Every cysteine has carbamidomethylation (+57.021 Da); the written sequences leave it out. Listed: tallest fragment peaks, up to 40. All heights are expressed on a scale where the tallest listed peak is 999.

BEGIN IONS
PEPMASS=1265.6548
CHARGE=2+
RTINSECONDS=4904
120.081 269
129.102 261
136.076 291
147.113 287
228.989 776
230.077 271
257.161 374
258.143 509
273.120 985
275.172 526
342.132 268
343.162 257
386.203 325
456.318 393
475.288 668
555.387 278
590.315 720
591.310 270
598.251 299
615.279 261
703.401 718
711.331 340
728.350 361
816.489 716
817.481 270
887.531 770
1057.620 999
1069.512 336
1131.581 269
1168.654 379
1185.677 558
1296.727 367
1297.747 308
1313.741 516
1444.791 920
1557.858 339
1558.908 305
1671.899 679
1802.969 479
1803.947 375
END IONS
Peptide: SGQLDNLMNLMQQGLALLDTVQK
Conf.: 0.99
Formula: C107H184N30O36S2; Monoisotopic mass: 2529.2931 Da; Intensity explained: 78%; Cleavages seen: 17 of 22; Residues the ladder does not order: S1-Q3, D5-N6, G14-L15, T20-V21
Fragment matches: 147.113 -> y1, 275.172 -> y2, 475.288 -> y4, 590.315 -> y5, 703.401 -> y6, 816.489 -> y7, 887.531 -> y8, 1057.620 -> y10, 1185.677 -> y11, 1313.741 -> y12, 1444.791 -> y13, 1557.858 -> y14, 1671.899 -> y15, 1802.969 -> y16, 273.120 -> b3, 386.203 -> b4, 615.279 -> b6, 728.350 -> b7, 129.102 -> y1-H2O, 257.161 -> y2-H2O, 258.143 -> y2-NH3, 1168.654 -> y11-NH3, 1296.727 -> y12-NH3, 598.251 -> b6-NH3, 711.331 -> b7-NH3, 1069.512 -> b10-NH3, 230.077 -> int(DN), 343.162 -> int(LDN)

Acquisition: Conditions of this sample: organism: Metallosphaera javensis; material: whole cells; treatment: none (host monoculture). Enzymatic digestion was performed using trypsin. Fragmentation by HCD; spectra measured on Orbitrap Exploris 480.